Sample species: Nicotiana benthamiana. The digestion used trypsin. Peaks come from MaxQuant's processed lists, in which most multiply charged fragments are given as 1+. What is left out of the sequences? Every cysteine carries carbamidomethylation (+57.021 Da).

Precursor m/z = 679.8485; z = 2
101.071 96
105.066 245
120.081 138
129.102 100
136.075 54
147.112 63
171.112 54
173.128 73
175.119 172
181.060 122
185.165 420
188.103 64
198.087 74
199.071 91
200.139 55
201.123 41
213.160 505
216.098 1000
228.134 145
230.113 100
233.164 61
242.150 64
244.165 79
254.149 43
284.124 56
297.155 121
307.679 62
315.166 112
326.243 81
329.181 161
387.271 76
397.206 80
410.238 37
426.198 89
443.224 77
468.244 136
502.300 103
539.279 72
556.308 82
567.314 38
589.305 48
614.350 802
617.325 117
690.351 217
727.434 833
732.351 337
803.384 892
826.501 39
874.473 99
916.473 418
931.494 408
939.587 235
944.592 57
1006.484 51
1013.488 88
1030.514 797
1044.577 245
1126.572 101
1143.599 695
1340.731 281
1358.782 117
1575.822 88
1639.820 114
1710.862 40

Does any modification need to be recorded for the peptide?
No.

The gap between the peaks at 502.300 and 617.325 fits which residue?
The two peaks differ by 115.025; this matches aspartate (D), residue mass 115.027.

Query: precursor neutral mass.
Subtract 1.00728 from the m/z and multiply the result by 2: 1357.682 Da.

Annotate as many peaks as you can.
m/z 101.071: imm(Q)
m/z 175.119: y1
m/z 185.165: internal LV-CO
m/z 188.103: a2
m/z 198.087: b2-H2O
m/z 199.071: b2-NH3
m/z 200.139: internal LN-CO
m/z 213.160: internal LV
m/z 216.098: b2
m/z 228.134: internal LN
m/z 242.150: internal QL
m/z 329.181: b3
m/z 387.271: y3
m/z 426.198: b4-NH3
m/z 443.224: b4
m/z 502.300: y4
m/z 539.279: b5-NH3
m/z 556.308: b5
m/z 617.325: y5
m/z 732.351: y6
m/z 803.384: y7
m/z 916.473: y8
m/z 1013.488: y9-NH3
m/z 1030.514: y9
m/z 1126.572: y10-NH3
m/z 1143.599: y10

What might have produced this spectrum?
{"SQLNLADDDLVR": "99%"}

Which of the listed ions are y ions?
y1, y3, y4, y5, y6, y7, y8, y9 and y10.